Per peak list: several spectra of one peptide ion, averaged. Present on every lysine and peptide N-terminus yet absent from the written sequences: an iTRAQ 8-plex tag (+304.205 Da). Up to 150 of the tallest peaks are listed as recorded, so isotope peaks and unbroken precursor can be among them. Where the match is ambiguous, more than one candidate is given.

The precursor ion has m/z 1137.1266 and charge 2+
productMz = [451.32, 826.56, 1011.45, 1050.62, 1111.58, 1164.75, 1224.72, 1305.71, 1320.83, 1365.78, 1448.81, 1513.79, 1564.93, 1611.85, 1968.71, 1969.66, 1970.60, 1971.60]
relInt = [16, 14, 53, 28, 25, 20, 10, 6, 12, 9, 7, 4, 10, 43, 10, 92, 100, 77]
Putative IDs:
- PVYPFAAIVGQDEMK (confidence 90%)
PTMs: only the fixed ones
Elemental formula: C91[13C]14H165N23[15N]2O28S
Theoretical neutral mass: 2272.2387 Da
Backbone bonds with an ion: 5 of 14
Stretches of unproven order: P1-F5, I8-V9, G10-Q11, D12-M14
Ions assigned:
y1 +K: 451.32
y4 +DEM: 826.56
y6 +GQ: 1011.45
y10: 1365.78
b7: 1050.62

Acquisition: Origin (species): Arabidopsis thaliana. The data were collected using CID fragmentation. Fragment m/z values are accurate only to about 0.5.